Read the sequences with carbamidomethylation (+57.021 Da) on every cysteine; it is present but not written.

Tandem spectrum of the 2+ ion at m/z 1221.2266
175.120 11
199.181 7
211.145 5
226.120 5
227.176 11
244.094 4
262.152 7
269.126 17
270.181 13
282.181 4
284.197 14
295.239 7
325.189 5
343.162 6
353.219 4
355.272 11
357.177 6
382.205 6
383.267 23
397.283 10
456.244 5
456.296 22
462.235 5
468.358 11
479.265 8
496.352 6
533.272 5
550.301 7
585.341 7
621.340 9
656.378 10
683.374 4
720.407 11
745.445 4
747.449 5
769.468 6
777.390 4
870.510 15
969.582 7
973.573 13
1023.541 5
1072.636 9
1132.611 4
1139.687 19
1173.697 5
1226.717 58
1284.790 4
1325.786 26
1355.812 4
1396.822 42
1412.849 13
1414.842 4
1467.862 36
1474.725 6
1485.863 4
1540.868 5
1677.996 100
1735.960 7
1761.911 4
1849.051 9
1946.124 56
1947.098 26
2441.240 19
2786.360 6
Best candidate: LLVGLPGNPLAAVSGLVTLAEPALR
Est. probability: 0.98
Formula: C112H193N29O31
Calculated monoisotopic mass: 2440.4417 Da
Error: -1.3 ppm
Matched intensity: 70%
Bond coverage: 17 of 24
Protein: Molybdopterin molybdenumtransferase (moeA, A0ABY3Z297)
Protein positions: 533-557
Residues the ladder does not order: V3-G4, G7-N8, P9-L10, G15-L16, P22-L24
Ion assignments:
y1: 175.120
a2: 199.181
int LP: 211.145
b2: 227.176
int PGN: 269.126
int LVG: 270.181
int PLA: 282.181
int NPL: 325.189
int PLAA: 353.219
a4: 355.272
b4: 383.267
y4: 456.296
a5: 468.358
int PGNPL: 479.265
b5: 496.352
int PGNPLA: 550.301
y5: 585.341
y6: 656.378
b8-NH3: 747.449
y7: 769.468
y8: 870.510
y9: 969.582
y20++: 973.573
y11: 1139.687
y12: 1226.717
y13: 1325.786
y14: 1396.822
y15: 1467.862
y17: 1677.996
y19: 1849.051
y20: 1946.124

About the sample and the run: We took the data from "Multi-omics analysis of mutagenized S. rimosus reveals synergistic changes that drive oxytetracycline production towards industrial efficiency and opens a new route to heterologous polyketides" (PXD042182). The origin of the sample is Streptomyces rimosus subsp. rimosus. Sample details: material: cells. Digested with trypsin. The peptides were measured on Q Exactive HF. Charge deconvolution was applied to those fragments whose charge was readable.